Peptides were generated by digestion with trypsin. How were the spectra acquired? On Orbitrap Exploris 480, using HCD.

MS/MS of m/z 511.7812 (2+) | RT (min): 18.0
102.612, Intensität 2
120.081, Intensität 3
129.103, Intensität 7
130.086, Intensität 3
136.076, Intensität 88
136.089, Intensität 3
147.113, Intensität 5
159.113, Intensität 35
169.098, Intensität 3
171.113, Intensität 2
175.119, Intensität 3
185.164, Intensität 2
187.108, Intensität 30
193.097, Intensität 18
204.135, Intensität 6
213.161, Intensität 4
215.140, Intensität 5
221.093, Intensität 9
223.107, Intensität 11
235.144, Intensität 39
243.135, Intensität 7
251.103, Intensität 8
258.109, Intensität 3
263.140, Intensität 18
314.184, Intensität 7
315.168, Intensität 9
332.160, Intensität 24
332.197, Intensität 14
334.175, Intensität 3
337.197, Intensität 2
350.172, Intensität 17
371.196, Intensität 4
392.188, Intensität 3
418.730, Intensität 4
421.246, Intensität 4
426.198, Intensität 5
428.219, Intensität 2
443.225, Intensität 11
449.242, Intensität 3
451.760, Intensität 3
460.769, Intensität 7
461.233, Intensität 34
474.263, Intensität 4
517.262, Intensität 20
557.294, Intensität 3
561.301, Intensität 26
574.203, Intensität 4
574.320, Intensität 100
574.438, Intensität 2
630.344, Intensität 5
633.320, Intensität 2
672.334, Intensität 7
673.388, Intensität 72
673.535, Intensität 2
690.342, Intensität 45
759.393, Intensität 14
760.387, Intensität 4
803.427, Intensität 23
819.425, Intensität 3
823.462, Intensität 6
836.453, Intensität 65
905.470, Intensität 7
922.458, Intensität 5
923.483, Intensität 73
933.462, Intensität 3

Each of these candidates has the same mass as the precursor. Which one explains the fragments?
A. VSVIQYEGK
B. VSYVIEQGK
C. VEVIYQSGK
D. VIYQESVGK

Candidate B, VSYVIEQGK. Count the b and y ions that match: 7 for A, 14 for B, 4 for C and 6 for D.

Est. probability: 99%
Fragment ions: 129.103 = y1-H2O, 130.086 = y1-NH3, 136.076 = imm. Y, 147.113 = y1, 159.113 = a2, 169.098 = b2-H2O, 185.164 = VI-CO internal, 187.108 = b2, 204.135 = y2, 213.161 = VI internal, 215.140 = IE-CO internal, 223.107 = SY-CO internal, 235.144 = YV-CO internal, 243.135 = IE internal, 251.103 = SY internal, 258.109 = EQ internal, 263.140 = YV internal, 314.184 = y3-H2O, 315.168 = y3-NH3, 332.160 = b3-H2O, 332.197 = y3, 337.197 = y6^2, 350.172 = b3, 371.196 = IEQ internal, 418.730 = y7^2, 421.246 = a4, 443.225 = y4-H2O, 449.242 = b4, 461.233 = y4, 557.294 = y5-NH3, 574.320 = y5, 673.388 = y6, 819.425 = b7, 836.453 = y7, 905.470 = y8-H2O, 923.483 = y8
Apparently also in the isolation window: GYIESEVAR [z=2] - 175.119 = y1, 221.093 = b2, 334.175 = b3, 561.301 = y5, 690.342 = y6, 803.427 = y7